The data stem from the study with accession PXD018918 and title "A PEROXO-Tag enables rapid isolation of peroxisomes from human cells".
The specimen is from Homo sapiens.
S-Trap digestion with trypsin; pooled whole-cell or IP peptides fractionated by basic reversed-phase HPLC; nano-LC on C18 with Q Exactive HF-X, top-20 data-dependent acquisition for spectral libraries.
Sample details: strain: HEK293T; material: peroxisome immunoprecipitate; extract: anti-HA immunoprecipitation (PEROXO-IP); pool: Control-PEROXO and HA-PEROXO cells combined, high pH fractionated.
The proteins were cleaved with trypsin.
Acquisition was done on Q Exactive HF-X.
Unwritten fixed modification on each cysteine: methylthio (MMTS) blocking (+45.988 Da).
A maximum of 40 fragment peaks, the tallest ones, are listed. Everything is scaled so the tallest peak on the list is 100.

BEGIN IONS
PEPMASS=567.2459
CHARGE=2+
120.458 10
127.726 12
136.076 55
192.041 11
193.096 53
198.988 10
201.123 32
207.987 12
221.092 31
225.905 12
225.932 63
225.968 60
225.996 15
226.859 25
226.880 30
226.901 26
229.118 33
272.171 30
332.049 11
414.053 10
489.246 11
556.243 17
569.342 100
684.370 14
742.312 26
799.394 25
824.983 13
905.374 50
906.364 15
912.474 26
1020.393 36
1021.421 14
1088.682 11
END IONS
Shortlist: {"IDYGEYMDK": 0.99}
Modified residues: none | Chemical formula: C50H72N10O18S | Theoretical neutral mass: 1132.4747 Da | Cleavages seen: 4 of 8 | Source protein: Single-stranded DNA-binding protein, mitochondrial (SSBP1, Q04837) | Protein positions: 114-122 | Protein's organism: Homo sapiens | Observed mass: 1132.477 Da
Peak assignments: y4 at 556.24 | y6 at 742.31 | y7 at 905.37 | y8 at 1020.39 | b2 at 229.12 | a2 at 201.12 | Y immonium at 136.08